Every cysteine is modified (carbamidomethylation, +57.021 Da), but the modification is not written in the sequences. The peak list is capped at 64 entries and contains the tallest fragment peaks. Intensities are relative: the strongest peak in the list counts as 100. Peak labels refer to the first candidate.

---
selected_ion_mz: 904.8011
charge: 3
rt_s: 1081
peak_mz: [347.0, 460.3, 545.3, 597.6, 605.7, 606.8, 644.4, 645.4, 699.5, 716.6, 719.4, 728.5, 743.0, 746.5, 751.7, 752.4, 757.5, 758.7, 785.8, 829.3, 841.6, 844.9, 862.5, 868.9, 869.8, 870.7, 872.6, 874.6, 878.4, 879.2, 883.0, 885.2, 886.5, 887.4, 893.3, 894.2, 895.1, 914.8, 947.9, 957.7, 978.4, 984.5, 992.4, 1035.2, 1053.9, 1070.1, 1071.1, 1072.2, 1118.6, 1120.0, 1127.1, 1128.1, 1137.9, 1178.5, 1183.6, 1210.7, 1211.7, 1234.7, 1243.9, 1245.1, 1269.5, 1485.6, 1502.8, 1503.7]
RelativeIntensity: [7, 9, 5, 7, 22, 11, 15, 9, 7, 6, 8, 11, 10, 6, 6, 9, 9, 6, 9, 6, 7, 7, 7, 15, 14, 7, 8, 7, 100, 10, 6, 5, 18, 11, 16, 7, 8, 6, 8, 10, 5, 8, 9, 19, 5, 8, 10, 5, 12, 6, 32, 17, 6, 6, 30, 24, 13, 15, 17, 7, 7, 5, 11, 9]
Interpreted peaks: y3 +TAR at 347.0 | y4 +L at 460.3 | y6 +AI at 644.4 | y7 +I at 757.5 | y9 +VQ at 984.5 | y11 +PE at 1210.7 | y11++ at 605.7 | y14++ +TGS at 728.5 | y15++ +D at 785.8 | y23++ at 1243.9 | b14 at 1502.8 | b18++ at 978.4 | b19++ +I at 1035.2 | b21++ +AI at 1127.1 | b22++ +L at 1183.6 | b24++ +TA at 1269.5 | y14-H2O++ at 719.4 | b14-NH3 at 1485.6 | b14-H2O++ at 743.0 | y11 13C at 1211.7 | b14 13C at 1503.7
Candidate: IIAEYQTHEGDTGSPEVQIAILTAR (near certain, 99%)
Theoretical neutral mass: 2711.3766 Da
Mass error: +1.8 ppm
Intensity explained: 38%
Cleavages seen: 10 of 24
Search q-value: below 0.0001
Order not shown by the fragments: A3-G10, T12-S14, P15-E16, V17-Q18, A20-I21, T23-A24

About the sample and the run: This one is from Eubacterium limosum. Conditions of this sample: strain: ATCC 8486; genome: CP019962.1; material: cells; treatment: gamma-butyrobetaine as growth substrate; dose: 50 mM; medium: defined anaerobic low salt medium. The proteins were cleaved with trypsin. Instrument = Orbitrap Fusion. Expect fragment mass errors of up to 0.5 m/z.